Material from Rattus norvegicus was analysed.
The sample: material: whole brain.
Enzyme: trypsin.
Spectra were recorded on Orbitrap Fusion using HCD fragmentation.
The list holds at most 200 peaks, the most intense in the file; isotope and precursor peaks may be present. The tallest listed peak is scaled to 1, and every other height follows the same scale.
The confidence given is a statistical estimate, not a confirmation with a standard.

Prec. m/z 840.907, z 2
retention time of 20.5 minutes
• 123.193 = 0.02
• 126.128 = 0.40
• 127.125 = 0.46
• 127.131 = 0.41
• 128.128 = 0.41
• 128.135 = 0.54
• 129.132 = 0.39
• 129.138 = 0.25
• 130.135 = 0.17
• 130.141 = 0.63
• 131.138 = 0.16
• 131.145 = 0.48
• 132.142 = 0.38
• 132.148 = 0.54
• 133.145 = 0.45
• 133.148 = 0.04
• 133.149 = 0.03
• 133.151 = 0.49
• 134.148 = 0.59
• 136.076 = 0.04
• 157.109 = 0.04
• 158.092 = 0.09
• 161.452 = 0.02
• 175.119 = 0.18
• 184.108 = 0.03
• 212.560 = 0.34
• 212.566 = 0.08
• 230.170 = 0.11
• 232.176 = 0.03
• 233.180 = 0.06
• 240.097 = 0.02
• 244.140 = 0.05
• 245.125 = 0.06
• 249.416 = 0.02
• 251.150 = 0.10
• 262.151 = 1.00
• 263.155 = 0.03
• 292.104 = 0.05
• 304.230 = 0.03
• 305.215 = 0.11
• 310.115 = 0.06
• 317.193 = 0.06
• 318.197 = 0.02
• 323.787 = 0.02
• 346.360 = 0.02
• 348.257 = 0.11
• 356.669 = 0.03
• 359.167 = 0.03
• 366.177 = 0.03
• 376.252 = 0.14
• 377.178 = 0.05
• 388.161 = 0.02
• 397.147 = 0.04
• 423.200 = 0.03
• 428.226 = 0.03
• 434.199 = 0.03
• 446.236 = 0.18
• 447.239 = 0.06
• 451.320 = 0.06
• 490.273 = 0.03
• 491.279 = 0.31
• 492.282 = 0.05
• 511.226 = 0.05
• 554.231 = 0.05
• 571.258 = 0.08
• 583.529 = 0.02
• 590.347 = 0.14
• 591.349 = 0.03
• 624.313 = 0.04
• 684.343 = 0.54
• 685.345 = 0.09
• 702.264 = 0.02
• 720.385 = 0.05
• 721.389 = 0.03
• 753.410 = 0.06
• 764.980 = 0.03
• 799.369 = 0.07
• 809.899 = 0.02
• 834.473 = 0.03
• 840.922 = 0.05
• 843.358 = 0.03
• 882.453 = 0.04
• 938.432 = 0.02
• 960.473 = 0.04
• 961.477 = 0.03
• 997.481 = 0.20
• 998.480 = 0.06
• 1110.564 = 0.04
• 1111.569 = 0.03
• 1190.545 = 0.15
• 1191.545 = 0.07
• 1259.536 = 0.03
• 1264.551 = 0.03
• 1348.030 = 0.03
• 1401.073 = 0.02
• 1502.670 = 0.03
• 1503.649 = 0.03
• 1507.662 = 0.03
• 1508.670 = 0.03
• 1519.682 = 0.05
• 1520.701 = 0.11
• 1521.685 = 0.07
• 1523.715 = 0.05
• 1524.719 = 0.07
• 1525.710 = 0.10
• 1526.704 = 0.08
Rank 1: [TMTpro]-ADVYEDIHGDSR (90%)
Modified residues: a TMTpro tag on the N-terminus
Elemental formula: C65[13C]7H110N18[15N]2O26
Organism: Rattus norvegicus
Observed mass: 1679.799 Da
Explained peaks:
| m/z | ion |
|---|---|
| 126.128 | reporter ion |
| 127.125 | reporter ion |
| 127.131 | reporter ion |
| 128.128 | reporter ion |
| 128.135 | reporter ion |
| 129.132 | reporter ion |
| 129.138 | reporter ion |
| 130.135 | reporter ion |
| 130.141 | reporter ion |
| 131.138 | reporter ion |
| 131.145 | reporter ion |
| 132.142 | reporter ion |
| 132.148 | reporter ion |
| 133.145 | reporter ion |
| 133.148 | reporter ion |
| 133.149 | reporter ion |
| 133.151 | reporter ion |
| 134.148 | reporter ion |
| 136.076 | immonium Y |
| 157.109 | y1-H2O |
| 158.092 | y1-NH3 |
| 175.119 | y1 |
| 244.140 | y2-H2O |
| 245.125 | y2-NH3 |
| 251.150 | internal IH |
| 262.151 | y2 |
| 263.155 | y2+i |
| 305.215 | intact tag |
| 310.115 | internal HGD |
| 348.257 | a1 |
| 359.167 | y3-H2O |
| 366.177 | internal DIH |
| 376.252 | b1 |
| 377.178 | y3 |
| 397.147 | internal HGDS |
| 423.200 | internal DIHG |
| 434.199 | y4 |
| 491.279 | b2 |
| 492.282 | b2+i |
| 554.231 | y5-NH3 |
| 571.258 | y5 |
| 590.347 | b3 |
| 591.349 | b3+i |
| 624.313 | b8^2 |
| 684.343 | y6 |
| 685.345 | y6+i |
| 753.410 | b4 |
| 799.369 | y7 |
| 882.453 | b5 |
| 997.481 | b6 |
| 998.480 | b6+i |
| 1110.564 | b7 |
| 1111.569 | b7+i |
| 1190.545 | y10 |
| 1191.545 | y10+i |
Probable co-eluting peptide: [TMTpro]-AQSELSGAADEAAR [z=2] - y3 317.193, y4 446.236, b4 720.385, y10 960.473